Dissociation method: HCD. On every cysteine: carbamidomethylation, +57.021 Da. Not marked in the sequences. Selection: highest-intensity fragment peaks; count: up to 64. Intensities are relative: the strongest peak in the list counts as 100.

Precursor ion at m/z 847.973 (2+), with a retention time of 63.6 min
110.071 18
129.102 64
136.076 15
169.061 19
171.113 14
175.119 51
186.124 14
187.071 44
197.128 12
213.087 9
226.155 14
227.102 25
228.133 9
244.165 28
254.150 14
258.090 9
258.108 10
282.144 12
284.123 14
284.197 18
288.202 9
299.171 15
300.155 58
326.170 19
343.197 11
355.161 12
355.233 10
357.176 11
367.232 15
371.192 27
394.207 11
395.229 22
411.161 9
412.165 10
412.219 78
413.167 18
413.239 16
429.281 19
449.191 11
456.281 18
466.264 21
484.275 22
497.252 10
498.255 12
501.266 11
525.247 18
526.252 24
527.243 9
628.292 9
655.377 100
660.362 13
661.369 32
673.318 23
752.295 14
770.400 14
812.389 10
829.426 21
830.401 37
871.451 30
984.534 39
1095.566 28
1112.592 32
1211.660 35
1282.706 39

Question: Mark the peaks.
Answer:
129.102 y1-H2O
169.061 b2-H2O
171.113 int. GL
186.124 int. GK
187.071 b2
213.087 int. DP
226.155 y2-H2O
227.102 int. PE
228.133 int. VQ
244.165 y2
282.144 b3-H2O
284.123 int. PEG
284.197 int. GLL
299.171 int. AVQ
300.155 b3
343.197 int. QIT
355.233 y3-NH3
395.229 b4-H2O
412.219 int. PEGK
413.239 b4
429.281 y4
456.281 a5
466.264 b5-H2O
484.275 b5
655.377 y6
770.400 y7
871.451 y8
984.534 y9
1095.566 y10-NH3
1112.592 y10
1211.660 y11
1282.706 y12

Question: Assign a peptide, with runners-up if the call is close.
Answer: EGLLAVQITDPEGKPK
Posterior probability: 99%

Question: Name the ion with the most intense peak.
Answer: The peak at m/z 655.377 is the ion y6, which here means the last 6 residues (PEGKPK), charge 1+.

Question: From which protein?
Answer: Filamin-A (FLNA, P21333), residues 1577 to 1592.